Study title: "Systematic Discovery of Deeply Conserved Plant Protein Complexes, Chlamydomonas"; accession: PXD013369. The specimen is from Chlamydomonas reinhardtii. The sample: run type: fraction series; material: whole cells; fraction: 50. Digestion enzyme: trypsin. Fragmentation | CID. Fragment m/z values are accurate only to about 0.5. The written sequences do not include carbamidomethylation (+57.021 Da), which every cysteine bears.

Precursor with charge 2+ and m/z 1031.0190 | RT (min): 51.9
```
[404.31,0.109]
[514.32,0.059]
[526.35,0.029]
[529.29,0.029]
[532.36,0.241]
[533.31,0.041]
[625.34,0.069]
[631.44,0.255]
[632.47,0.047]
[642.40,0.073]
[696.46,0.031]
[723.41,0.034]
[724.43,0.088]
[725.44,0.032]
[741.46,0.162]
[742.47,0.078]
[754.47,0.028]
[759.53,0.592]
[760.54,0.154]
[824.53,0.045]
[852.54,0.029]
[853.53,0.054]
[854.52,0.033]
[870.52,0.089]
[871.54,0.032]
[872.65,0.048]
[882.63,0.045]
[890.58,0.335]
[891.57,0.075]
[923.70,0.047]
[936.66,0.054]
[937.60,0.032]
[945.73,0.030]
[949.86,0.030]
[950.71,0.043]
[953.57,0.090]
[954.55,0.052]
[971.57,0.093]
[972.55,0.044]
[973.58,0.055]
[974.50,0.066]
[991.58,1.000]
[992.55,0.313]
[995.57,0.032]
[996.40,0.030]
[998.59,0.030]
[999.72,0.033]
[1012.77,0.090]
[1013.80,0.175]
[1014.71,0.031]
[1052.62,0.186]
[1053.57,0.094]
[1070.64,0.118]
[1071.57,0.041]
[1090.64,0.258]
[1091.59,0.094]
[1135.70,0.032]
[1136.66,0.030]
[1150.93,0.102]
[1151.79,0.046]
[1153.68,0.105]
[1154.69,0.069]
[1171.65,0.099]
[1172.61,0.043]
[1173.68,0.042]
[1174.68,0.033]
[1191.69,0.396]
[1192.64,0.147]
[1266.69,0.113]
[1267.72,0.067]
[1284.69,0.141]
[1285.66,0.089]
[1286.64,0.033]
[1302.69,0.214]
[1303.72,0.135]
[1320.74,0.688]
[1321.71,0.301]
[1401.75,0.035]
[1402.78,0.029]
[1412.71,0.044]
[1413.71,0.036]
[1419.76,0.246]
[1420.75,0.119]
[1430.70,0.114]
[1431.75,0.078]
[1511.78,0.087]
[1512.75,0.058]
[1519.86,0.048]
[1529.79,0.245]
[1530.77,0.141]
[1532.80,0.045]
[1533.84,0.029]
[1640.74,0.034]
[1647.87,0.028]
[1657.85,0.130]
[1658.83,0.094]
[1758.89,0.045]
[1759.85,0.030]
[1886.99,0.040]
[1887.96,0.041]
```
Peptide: AVENDLVETVTMQVQTQR
How sure: 99%
Other candidates: n/a
Monoisotopic mass: 2060.0208 Da; Mass error: +1.3 ppm; Bonds covered: 15 of 17; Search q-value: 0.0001; Source protein: Uncharacterized protein (CHLRE_12g510000v5, A0A2K3D2N5); Location: 406-423; Taxon: Chlamydomonas reinhardtii; Measured neutral mass: 2060.023 Da; Order taken from the database: V2-N4
Assignments: y3 (404.31); y4 (532.36); y5 (631.44); y6 (759.53); y7 (890.58); y8 (991.58); y9 (1090.64); y10 (1191.69); y11 (1320.74); y12 (1419.76); y13 (1532.80); y14 (1647.87); y14++ (824.53); y17++ (995.57); b5 (529.29); b6 (642.40); b7 (741.46); b8 (870.52); b9 (971.57); b10 (1070.64); b11 (1171.65); b12 (1302.69); b13 (1430.70); b14 (1529.79); b15 (1657.85); b16 (1758.89); b17 (1886.99); y4-H2O (514.32); y8-H2O (973.58); y8-NH3 (974.50); y12-H2O (1401.75); b6-NH3 (625.34); b7-H2O (723.41); b7-NH3 (724.43); b8-H2O (852.54); b8-NH3 (853.53); b9-H2O (953.57); b10-H2O (1052.62); b11-H2O (1153.68); b12-H2O (1284.69); b13-H2O (1412.71); b14-H2O (1511.78); y4 13C (533.31); y5 13C (632.47); b7-NH3 13C (725.44); y6 13C (760.54); b8-NH3 13C (854.52); b8 13C (871.54); y7 13C (891.57); b9 13C (972.55); y8 13C (992.55); b10 13C (1071.57); y9 13C (1091.59); b11 13C (1172.61); y10 13C (1192.64); y11 13C (1321.71); y12 13C (1420.75); b13 13C (1431.75); b14 13C (1530.77); y13 13C (1533.84); b15 13C (1658.83); b16 13C (1759.85); b17 13C (1887.96)